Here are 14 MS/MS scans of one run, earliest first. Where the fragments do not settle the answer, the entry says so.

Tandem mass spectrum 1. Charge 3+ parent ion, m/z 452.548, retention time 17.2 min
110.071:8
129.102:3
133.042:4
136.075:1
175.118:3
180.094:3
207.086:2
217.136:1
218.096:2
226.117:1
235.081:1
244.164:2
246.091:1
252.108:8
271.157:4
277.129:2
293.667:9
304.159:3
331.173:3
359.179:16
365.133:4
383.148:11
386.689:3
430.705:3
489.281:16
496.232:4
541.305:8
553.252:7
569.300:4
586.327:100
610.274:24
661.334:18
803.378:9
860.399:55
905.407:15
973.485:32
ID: HNMLGGC[+57.0215]PK[+57.0215]ER (prob. 75%); else anything else (prob. 25%)
Neutral mass: 1354.622 Da
Fragment assignments: {"110.071": "imm. H", "133.042": "imm. C(cam)", "175.118": "y1", "218.096": "internal NM-CO", "235.081": "b2-NH3", "246.091": "internal NM", "252.108": "b2", "277.129": "b5 2+", "293.667": "y4 2+", "304.159": "y2", "365.133": "b3-H2O", "383.148": "b3", "430.705": "y7 2+", "489.281": "y3", "496.232": "b4", "553.252": "b5", "569.300": "y4-NH3", "586.327": "y4", "610.274": "b6", "803.378": "y6", "860.399": "y7", "973.485": "y8"}

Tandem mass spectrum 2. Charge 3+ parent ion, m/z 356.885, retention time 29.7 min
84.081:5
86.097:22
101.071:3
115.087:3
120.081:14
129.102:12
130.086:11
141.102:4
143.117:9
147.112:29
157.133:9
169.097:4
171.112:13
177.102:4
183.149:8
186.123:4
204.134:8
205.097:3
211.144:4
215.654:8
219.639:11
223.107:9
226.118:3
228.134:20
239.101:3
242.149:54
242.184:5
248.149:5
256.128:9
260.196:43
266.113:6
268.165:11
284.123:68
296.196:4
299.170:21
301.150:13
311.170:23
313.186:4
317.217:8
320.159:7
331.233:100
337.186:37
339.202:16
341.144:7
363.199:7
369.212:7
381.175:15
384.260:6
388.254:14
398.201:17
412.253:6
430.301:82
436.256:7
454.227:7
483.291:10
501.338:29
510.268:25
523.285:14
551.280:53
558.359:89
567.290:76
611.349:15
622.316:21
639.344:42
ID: DK[+57.0215]PLGAVALK (prob. 40%); else [+57.0215]-DKPLGAVALK (prob. 25%); else D[+57.0215]KPLGAVALK (prob. 10%); else anything else (prob. 25%)
Neutral mass: 1067.633 Da
Fragment assignments (top candidate): {"84.081": "imm. K-NH3", "86.097": "imm. L/I", "129.102": "y1-H2O", "130.086": "y1-NH3", "143.117": "internal LG-CO", "147.112": "y1", "171.112": "internal LG", "183.149": "internal PL-CO", "211.144": "internal PL", "215.654": "y4 2+", "228.134": "internal GAV", "242.149": "internal LGA", "242.184": "y2-H2O", "260.196": "y2", "268.165": "internal PLG", "284.123": "b2-NH3", "299.170": "internal GAVA", "301.150": "b2", "311.170": "b6-H2O 2+", "331.233": "y3", "339.202": "internal PLGA", "381.175": "b3-NH3", "398.201": "b3", "430.301": "y4", "501.338": "y5", "551.280": "b5-NH3", "558.359": "y6", "611.349": "a6", "622.316": "b6-NH3", "639.344": "b6"}

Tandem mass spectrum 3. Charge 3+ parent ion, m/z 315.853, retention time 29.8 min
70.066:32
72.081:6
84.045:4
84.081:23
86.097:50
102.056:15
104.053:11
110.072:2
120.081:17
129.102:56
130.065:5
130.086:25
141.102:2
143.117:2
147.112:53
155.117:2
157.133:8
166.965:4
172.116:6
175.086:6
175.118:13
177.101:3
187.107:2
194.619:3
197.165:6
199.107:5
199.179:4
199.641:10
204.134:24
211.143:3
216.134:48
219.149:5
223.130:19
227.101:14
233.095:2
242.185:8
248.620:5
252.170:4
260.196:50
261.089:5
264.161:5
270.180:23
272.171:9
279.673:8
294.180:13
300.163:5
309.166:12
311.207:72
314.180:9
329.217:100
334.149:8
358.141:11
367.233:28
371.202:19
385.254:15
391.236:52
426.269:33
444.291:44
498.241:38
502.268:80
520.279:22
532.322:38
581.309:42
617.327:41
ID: SKLPEMLK (prob. 99%)
Mods: none; Neutral mass: 944.537 Da
Fragment assignments: {"70.066": "imm. P", "84.045": "imm. E-H2O", "84.081": "imm. K-NH3", "86.097": "imm. L/I", "102.056": "imm. E", "104.053": "imm. M", "129.102": "y1-H2O", "130.086": "y1-NH3", "147.112": "y1", "199.107": "b2-NH3", "211.143": "internal LP", "216.134": "b2", "227.101": "internal PE", "233.095": "internal EM-CO", "242.185": "y2-H2O", "260.196": "y2", "261.089": "internal EM", "300.163": "y5-H2O 2+", "309.166": "y5 2+", "311.207": "b3-H2O", "329.217": "b3", "358.141": "internal PEM", "391.236": "y3", "426.269": "b4", "502.268": "y4-H2O", "520.279": "y4", "617.327": "y5"}

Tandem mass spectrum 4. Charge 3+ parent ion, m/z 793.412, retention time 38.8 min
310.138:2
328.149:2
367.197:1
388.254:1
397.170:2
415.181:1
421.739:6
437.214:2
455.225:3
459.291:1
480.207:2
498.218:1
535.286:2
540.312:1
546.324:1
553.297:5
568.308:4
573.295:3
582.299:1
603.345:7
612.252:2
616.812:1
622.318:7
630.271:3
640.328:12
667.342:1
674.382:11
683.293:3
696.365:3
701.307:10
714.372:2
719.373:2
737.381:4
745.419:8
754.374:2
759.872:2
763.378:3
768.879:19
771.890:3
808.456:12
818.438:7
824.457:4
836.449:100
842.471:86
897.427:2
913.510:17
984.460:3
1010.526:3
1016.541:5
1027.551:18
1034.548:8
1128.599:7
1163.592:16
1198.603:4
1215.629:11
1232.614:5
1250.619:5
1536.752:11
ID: PPTASVSPVPTESTNAPAAGSAIQK (prob. 99%)
Mods: none; Neutral mass: 2377.214 Da
Fragment assignments: {"310.138": "internal PTE-H2O", "328.149": "internal PTE", "367.197": "b4", "388.254": "y3", "415.181": "internal PTES", "421.739": "y9 2+", "455.225": "internal PAAGSA", "459.291": "y4", "535.286": "b6-H2O", "546.324": "y5", "553.297": "b6", "603.345": "y6", "622.318": "b7-H2O", "630.271": "internal PTESTN", "640.328": "b7", "674.382": "y7", "719.373": "b8-H2O", "737.381": "b8", "745.419": "y8", "763.378": "y16-NH3 2+", "771.890": "y16 2+", "808.456": "a9", "818.438": "b9-H2O", "824.457": "y9-H2O", "836.449": "b9", "842.471": "y9", "913.510": "y10", "1010.526": "y11-NH3", "1016.541": "b11-H2O", "1027.551": "y11", "1034.548": "b11", "1128.599": "y12", "1163.592": "b12", "1198.603": "y13-NH3", "1215.629": "y13", "1232.614": "b13-H2O", "1250.619": "b13", "1536.752": "b16"}

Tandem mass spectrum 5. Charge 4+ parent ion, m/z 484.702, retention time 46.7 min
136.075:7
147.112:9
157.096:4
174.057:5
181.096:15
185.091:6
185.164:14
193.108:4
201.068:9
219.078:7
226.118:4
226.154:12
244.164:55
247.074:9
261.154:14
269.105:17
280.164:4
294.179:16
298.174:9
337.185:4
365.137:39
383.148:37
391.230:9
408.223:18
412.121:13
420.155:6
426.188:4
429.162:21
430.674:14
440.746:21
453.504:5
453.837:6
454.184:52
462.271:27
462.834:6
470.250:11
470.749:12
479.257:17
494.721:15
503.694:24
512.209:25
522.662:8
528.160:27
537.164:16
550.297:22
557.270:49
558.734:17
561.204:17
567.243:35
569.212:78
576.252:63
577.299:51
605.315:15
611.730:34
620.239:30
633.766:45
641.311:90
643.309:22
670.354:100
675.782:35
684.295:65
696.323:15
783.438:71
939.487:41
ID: HMNADTDYSIAEAAFNK and a calcium ion in place of two protons (+37.947 Da), position not fixed by the fragments (prob. 90%)
Neutral mass: 1934.779 Da
Fragment assignments: {"136.075": "imm. Y", "147.112": "y1", "261.154": "y2", "269.105": "b2", "365.137": "b3-H2O", "383.148": "b3", "408.223": "y3", "426.188": "a4", "454.184": "b4", "479.257": "y4", "494.721": "y9 2+", "550.297": "y5", "567.243": "y10-H2O 2+", "569.212": "b5", "576.252": "y10 2+", "633.766": "y11 2+", "675.782": "y12-NH3 2+", "684.295": "y12 2+"}

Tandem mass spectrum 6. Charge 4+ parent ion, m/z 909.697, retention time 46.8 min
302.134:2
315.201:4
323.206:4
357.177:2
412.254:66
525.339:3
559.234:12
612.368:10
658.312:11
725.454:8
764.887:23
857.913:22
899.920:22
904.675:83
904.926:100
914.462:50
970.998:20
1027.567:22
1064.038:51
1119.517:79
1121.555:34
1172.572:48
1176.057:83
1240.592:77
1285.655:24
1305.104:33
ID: SDVQEVAATSAK[+57.0215]QEHPESQTGIEESTNLSLPPKA (prob. 20%); else SDVQEVAATSAKQEH[+57.0215]PESQTGIEESTNLSLPPKA (prob. 10%); else anything else (prob. 70%)
Neutral mass: 3634.759 Da
Fragment assignments (top candidate): {"302.134": "b3", "315.201": "y3", "323.206": "internal PPK", "357.177": "internal VQE", "412.254": "y4", "525.339": "y5", "559.234": "b5", "612.368": "y6", "658.312": "b6", "725.454": "y7", "1027.567": "y10", "1119.517": "b21 2+", "1176.057": "b22 2+", "1240.592": "b23 2+", "1285.655": "y12", "1305.104": "b24 2+"}

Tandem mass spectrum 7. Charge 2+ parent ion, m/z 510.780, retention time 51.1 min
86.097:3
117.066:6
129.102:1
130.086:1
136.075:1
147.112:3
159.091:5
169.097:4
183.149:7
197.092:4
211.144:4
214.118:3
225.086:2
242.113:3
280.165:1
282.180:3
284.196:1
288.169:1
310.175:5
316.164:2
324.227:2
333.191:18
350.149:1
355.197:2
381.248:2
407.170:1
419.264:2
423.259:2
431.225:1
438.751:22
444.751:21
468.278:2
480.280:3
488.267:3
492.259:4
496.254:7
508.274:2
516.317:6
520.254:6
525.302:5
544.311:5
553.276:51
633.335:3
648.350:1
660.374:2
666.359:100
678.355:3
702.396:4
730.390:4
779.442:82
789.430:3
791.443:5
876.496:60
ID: [+57.0215]-SPILGYWK (prob. 85%); else anything else (prob. 15%)
Mods: carbamidomethylation on the N-terminus; Neutral mass: 1019.545 Da
Fragment assignments: {"86.097": "imm. L/I", "117.066": "a1", "129.102": "y1-H2O", "130.086": "y1-NH3", "136.075": "imm. Y", "147.112": "y1", "159.091": "imm. W", "183.149": "internal PI-CO", "211.144": "internal PI", "214.118": "a2", "242.113": "b2", "284.196": "internal ILG", "316.164": "y2-NH3", "324.227": "internal PIL", "333.191": "y2", "350.149": "internal YW", "355.197": "b3", "381.248": "internal PILG", "407.170": "internal GYW", "438.751": "y7 2+", "468.278": "b4", "496.254": "y3", "520.254": "internal LGYW", "525.302": "b5", "544.311": "internal PILGY", "553.276": "y4", "666.359": "y5", "730.390": "internal PILGYW", "779.442": "y6", "876.496": "y7"}

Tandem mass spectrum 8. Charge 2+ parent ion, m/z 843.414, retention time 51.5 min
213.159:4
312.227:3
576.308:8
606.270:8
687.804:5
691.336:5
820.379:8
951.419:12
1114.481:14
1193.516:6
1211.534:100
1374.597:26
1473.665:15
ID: VLVYPYMEN[+0.9840]GSVASR (prob. 98%)
Mods: deamidation on N9; Neutral mass: 1684.813 Da
Fragment assignments: {"213.159": "b2", "312.227": "b3", "576.308": "y6", "606.270": "y11 2+", "687.804": "y12 2+", "691.336": "y7", "820.379": "y8", "951.419": "y9", "1114.481": "y10", "1193.516": "y11-H2O", "1211.534": "y11", "1374.597": "y12", "1473.665": "y13"}

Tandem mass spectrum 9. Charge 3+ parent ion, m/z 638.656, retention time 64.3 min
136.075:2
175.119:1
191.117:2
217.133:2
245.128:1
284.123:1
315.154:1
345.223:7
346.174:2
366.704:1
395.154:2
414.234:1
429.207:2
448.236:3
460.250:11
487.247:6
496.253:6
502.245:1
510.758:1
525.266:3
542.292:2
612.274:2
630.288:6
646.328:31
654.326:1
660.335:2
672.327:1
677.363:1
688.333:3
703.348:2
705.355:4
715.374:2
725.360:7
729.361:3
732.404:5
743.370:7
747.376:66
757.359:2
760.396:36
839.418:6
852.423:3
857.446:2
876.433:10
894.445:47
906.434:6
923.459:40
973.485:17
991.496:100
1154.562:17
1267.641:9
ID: [+57.0215]-AFQDKLYPFTWDAVR (prob. 60%); else AFQDK[+57.0215]LYPFTWDAVR (prob. 10%); else anything else (prob. 30%)
Neutral mass: 1912.946 Da
Fragment assignments (top candidate): {"136.075": "imm. Y", "175.119": "y1", "217.133": "internal PF-CO", "245.128": "internal PF", "315.154": "b5-H2O 2+", "345.223": "y3", "346.174": "internal PFT", "460.250": "y4", "487.247": "y8-H2O 2+", "496.253": "y8 2+", "502.245": "b8-NH3 2+", "510.758": "b8 2+", "630.288": "b5-NH3", "646.328": "y5", "729.361": "y6-H2O", "732.404": "a6", "743.370": "b6-NH3", "747.376": "y6", "760.396": "b6", "876.433": "y7-H2O", "894.445": "y7", "906.434": "b7-NH3", "923.459": "b7", "973.485": "y8-H2O", "991.496": "y8", "1154.562": "y9", "1267.641": "y10"}

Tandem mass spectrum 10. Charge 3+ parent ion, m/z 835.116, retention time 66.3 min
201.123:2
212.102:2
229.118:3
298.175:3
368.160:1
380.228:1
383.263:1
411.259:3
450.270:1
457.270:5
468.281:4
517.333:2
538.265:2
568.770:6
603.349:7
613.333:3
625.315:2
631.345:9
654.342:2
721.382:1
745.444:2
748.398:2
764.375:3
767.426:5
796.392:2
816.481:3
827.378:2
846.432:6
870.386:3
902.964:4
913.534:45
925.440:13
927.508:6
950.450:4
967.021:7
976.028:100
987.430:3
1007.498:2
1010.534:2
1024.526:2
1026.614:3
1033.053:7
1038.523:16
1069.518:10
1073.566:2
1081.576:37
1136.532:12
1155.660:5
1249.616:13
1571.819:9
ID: DLLPNPPK[+57.0215]TWEEIPALDKELK (prob. 70%); else anything else (prob. 30%)
Neutral mass: 2502.326 Da
Fragment assignments: {"201.123": "a2", "212.102": "internal PN", "229.118": "b2", "380.228": "internal PPK[+57.0215]", "457.270": "y8 2+", "517.333": "y4", "654.342": "internal PALDKE", "721.382": "y18 3+", "745.444": "y6", "796.392": "internal PPK[+57.0215]TWE", "816.481": "y7", "913.534": "y8", "927.508": "y15 2+", "967.021": "y16-H2O 2+", "976.028": "y16 2+", "1026.614": "y9", "1033.053": "y17 2+", "1081.576": "y18 2+", "1155.660": "y10", "1571.819": "y13"}

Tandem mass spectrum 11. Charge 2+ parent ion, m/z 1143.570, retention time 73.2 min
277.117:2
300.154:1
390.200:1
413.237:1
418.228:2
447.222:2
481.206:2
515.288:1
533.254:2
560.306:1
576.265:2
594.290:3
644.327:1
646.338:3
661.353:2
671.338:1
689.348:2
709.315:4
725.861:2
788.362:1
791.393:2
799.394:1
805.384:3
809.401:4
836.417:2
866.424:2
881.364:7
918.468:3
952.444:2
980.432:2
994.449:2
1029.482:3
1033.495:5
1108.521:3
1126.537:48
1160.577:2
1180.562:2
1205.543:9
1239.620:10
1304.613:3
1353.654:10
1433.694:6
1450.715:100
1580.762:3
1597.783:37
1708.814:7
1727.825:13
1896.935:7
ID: not identified
Neutral mass: 2285.125 Da

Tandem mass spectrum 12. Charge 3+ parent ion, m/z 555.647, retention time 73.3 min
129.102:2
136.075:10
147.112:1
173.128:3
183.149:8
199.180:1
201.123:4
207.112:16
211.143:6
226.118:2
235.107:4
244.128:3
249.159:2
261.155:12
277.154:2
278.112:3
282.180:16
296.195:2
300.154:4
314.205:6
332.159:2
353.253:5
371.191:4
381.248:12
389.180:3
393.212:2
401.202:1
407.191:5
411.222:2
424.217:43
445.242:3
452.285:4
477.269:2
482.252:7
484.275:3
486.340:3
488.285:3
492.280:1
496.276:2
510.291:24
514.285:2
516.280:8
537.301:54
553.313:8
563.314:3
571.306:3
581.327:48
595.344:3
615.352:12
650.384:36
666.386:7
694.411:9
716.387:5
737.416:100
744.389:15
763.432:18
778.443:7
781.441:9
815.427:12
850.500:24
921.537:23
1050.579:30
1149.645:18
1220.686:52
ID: AYPIAVEALSLIYNK (prob. 99%)
Mods: none; Neutral mass: 1663.919 Da
Fragment assignments: {"129.102": "y1-H2O", "136.075": "imm. Y", "147.112": "y1", "173.128": "internal LS-CO", "183.149": "internal PI-CO", "201.123": "internal LS", "207.112": "a2", "211.143": "internal PI", "235.107": "b2", "244.128": "y2-NH3", "249.159": "internal IY-CO", "261.155": "y2", "277.154": "internal IY", "278.112": "internal YN", "282.180": "internal PIA", "296.195": "internal LSL-H2O", "300.154": "internal AVE", "314.205": "internal LSL", "332.159": "b3", "371.191": "internal AVEA", "381.248": "internal PIAV", "401.202": "internal EALS", "407.191": "y3-NH3", "424.217": "y3", "445.242": "b4", "477.269": "internal SLIY", "488.285": "a5", "510.291": "internal PIAVE", "516.280": "b5", "537.301": "y4", "581.327": "internal PIAVEA", "615.352": "b6", "650.384": "y5", "737.416": "y6", "744.389": "b7", "815.427": "b8", "850.500": "y7", "921.537": "y8", "1050.579": "y9", "1149.645": "y10", "1220.686": "y11"}

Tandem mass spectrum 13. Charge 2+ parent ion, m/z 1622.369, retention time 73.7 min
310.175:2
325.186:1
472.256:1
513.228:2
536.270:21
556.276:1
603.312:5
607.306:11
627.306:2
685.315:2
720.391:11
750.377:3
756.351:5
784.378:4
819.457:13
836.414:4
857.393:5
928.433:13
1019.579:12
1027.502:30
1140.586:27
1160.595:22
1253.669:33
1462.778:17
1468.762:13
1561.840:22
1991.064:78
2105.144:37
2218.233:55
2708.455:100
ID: KDPQSAETAVLLSGATIVDQSISIVLAPEYK (prob. 99%)
Mods: none; Neutral mass: 3242.723 Da
Fragment assignments: {"310.175": "y2", "513.228": "internal PQSAE", "536.270": "y4", "556.276": "b5", "607.306": "y5", "627.306": "b6", "720.391": "y6", "756.351": "b7", "819.457": "y7", "857.393": "b8", "928.433": "b9", "1019.579": "y9", "1027.502": "b10", "1140.586": "b11", "1253.669": "b12", "1462.778": "y13", "1468.762": "b15", "1561.840": "y14", "1991.064": "y19", "2708.455": "b27"}

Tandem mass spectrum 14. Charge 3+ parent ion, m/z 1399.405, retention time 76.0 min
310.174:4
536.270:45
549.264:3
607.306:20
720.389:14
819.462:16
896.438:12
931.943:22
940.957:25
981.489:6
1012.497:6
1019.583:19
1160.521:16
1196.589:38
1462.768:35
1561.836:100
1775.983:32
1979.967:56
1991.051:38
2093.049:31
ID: SQVAYVTFK[+57.0215]DPQSAETAVLLSGATIVDQSISIVLAPEYK (prob. 30%); else SQVAYVTFKD[+57.0215]PQSAETAVLLSGATIVDQSISIVLAPEYK (prob. 5%); else anything else (prob. 65%)
Neutral mass: 4195.193 Da
Fragment assignments (top candidate): {"310.174": "y2", "536.270": "y4", "549.264": "b5", "607.306": "y5", "720.389": "y6", "819.462": "y7", "896.438": "b8", "931.943": "b17-H2O 2+", "940.957": "b17 2+", "981.489": "b18-H2O 2+", "1019.583": "y9", "1196.589": "b10", "1462.768": "y13", "1561.836": "y14", "1775.983": "y16", "1979.967": "b18", "1991.051": "y19", "2093.049": "b19"}

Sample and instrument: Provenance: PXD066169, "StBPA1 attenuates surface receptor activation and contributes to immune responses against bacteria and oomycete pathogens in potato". Origin (species): Solanum tuberosum. The study examines how the potato immune regulator StBPA1 controls pattern-recognition receptor signalling and resistance to bacterial wilt and late blight. This run is an in vitro kinase assay in which recombinant GST-StBPA was incubated with the MBP-StBAK1 kinase domain, and phosphorylation sites on StBPA were mapped by LC-MS/MS. Conditions of this sample: material: recombinant protein (GST-StBPA) in vitro kinase reaction; treatment: MBP-StBAK1 kinase domain. The protein sample was treated with trypsin for digestion. Source instrument: Q Exactive.